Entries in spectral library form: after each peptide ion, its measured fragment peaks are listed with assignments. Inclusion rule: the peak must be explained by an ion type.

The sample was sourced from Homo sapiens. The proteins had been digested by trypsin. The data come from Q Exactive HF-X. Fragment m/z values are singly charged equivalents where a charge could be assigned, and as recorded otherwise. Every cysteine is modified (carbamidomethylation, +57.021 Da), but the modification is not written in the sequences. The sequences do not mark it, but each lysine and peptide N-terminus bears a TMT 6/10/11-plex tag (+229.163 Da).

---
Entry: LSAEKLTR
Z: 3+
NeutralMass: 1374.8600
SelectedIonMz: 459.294
mzs: [1100.708, 1072.714, 1033.623, 987.626, 959.631, 746.510, 630.367, 612.356, 602.372, 430.287, 343.255, 315.260, 230.171, 175.119, 158.093, 112.087]
intensities: [7, 4, 10, 29, 7, 5, 72, 19, 16, 4, 22, 18, 90, 100, 30, 13]
annotation: ["b6", "a6", "y7", "b5", "a5", "y4", "b4", "b4-H2O", "a4", "b2", "b1", "a1", "cleaved tag", "y1", "y1-NH3", "Imm-R-NH3"]
Conf.: 0.98

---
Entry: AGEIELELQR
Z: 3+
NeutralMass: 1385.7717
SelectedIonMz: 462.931
mzs: [971.527, 842.485, 787.433, 769.423, 729.400, 711.390, 701.405, 658.390, 600.357, 572.362, 545.306, 527.295, 487.273, 459.278, 416.263, 399.236, 372.178, 358.230, 354.167, 330.235, 303.178, 301.208, 286.152, 273.213, 243.135, 242.151, 230.171, 225.124, 215.140, 175.120, 158.093, 157.109, 112.087, 102.055, 101.071]
intensities: [2, 2, 7, 6, 26, 1, 7, 23, 27, 11, 30, 5, 100, 29, 28, 4, 1, 17, 2, 2, 12, 7, 15, 3, 9, 5, 25, 5, 13, 27, 4, 1, 2, 27, 4]
annotation: ["b7", "b6", "y6", "y6-H2O", "b5", "b5-H2O", "a5", "y5", "b4", "a4", "y4", "y4-H2O", "b3", "a3", "y3", "y3-NH3", "internal-EIE", "b2", "internal-EIE-H2O", "a2", "y2", "b1", "y2-NH3", "a1", "internal-EI", "internal-LQ", "cleaved tag", "internal-EI-H2O", "internal-EI-CO", "y1", "y1-NH3", "y1-H2O", "Imm-R-NH3", "Imm-E", "Imm-Q"]
Conf.: 0.99

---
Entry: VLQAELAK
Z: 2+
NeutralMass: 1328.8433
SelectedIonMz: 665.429
mzs: [1329.855, 1001.622, 954.585, 888.538, 883.548, 871.511, 770.463, 760.479, 742.469, 689.442, 641.420, 570.383, 560.398, 542.388, 447.314, 442.324, 414.329, 376.277, 329.240, 301.245, 230.171, 102.055, 101.071]
intensities: [50, 12, 4, 6, 7, 3, 15, 10, 3, 7, 7, 14, 10, 3, 14, 17, 3, 26, 37, 25, 100, 6, 3]
annotation: ["precursor", "y7", "b7", "y6", "b6", "y6-NH3", "b5", "y5", "y5-H2O", "y4", "b4", "b3", "y3", "a3", "y2", "b2", "a2", "y1", "b1", "a1", "cleaved tag", "Imm-E", "Imm-Q"]
Conf.: 0.99

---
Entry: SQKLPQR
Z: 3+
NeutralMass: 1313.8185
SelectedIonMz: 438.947
mzs: [1314.829, 1012.661, 915.605, 887.610, 802.520, 774.526, 513.316, 499.821, 445.262, 400.231, 383.205, 317.203, 289.208, 286.152, 230.171, 175.119, 158.093, 112.087]
intensities: [100, 2, 28, 22, 34, 11, 2, 2, 2, 7, 8, 4, 2, 2, 54, 46, 7, 6]
annotation: ["precursor", "b5", "b4", "a4", "b3", "a3", "y4", "y6++", "b2", "y3", "y3-NH3", "b1", "a1", "y2-NH3", "cleaved tag", "y1", "y1-NH3", "Imm-R-NH3"]
Conf.: 0.99